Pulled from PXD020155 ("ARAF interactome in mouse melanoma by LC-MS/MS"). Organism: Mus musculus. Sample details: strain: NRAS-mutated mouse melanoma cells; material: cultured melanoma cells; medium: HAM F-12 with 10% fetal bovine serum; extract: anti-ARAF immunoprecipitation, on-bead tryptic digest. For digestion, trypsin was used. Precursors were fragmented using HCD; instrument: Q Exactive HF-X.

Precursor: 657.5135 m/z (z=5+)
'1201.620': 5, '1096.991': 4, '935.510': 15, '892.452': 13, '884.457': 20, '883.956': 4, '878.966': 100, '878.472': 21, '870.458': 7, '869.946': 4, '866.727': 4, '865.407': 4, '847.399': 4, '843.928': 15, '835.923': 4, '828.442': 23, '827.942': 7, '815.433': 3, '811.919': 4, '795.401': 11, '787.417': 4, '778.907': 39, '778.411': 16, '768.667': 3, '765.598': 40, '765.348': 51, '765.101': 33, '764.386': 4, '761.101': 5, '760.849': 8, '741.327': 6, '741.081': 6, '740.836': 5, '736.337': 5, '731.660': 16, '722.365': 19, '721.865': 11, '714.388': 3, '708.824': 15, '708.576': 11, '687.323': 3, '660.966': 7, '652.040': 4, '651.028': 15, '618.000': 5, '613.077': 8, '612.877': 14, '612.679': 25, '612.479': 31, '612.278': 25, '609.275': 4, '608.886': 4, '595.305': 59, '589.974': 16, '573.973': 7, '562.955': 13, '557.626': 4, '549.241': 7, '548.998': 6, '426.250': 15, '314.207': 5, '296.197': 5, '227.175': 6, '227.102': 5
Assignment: ILPESFFKEPDSGSHSRQSSTDSSGGHPGPR - tentative
Measured neutral mass: 3282.531 Da
Assigned peaks:
227.175  b2
426.250  y4
612.278  y13-18^2
660.966  y20^3
687.323  b12-17^2
731.660  y22^3
764.386  y8
1096.991  y22^2